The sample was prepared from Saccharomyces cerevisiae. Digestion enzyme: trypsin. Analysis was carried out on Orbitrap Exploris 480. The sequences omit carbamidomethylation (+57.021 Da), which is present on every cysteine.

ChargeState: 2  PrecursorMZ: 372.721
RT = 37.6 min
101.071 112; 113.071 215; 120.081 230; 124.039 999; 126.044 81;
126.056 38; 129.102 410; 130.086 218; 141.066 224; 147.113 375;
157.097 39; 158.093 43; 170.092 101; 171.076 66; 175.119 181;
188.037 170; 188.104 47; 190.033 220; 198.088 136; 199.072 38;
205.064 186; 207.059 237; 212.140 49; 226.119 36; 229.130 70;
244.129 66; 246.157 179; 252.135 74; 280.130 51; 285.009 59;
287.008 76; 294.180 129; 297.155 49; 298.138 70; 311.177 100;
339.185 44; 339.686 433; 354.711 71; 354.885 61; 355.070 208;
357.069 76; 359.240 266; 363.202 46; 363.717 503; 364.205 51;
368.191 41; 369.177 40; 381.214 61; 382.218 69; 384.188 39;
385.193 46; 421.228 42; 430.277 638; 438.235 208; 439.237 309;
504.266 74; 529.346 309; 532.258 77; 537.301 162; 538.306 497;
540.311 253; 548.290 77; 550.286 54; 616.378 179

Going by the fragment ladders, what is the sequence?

The precursor's neutral mass is 743.427 Da, given m/z 372.721 and charge 2+.

From a start of water plus a proton (19.018), the y ions read from the C-terminal end:
y1 175.119: +156.101 = R
y2 246.157: +71.038 = A
y3 359.240: +113.083 = L/I
y4 430.277: +71.037 = A
y5 529.346: +99.069 = V
y6 616.378: +87.032 = S
Interval from the last y ion to the full peptide (MH+): 128.06 = Q

Sequence matched: QSVALAR (theoretical mass 743.429 Da). Telling L from I takes more than these masses.

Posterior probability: 99%
Peak annotations: a1 101.071, y1-NH3 158.093, y1 175.119, a2 188.104, b2-H2O 198.088, b2-NH3 199.072, y2-NH3 229.130, y2 246.157, b3-H2O 297.155, b3-NH3 298.138, y3 359.240, precursor-H2O²⁺ 363.717, precursor-NH3²⁺ 364.205, b4-H2O 368.191, b4-NH3 369.177, y4 430.277, y5 529.346, y6 616.378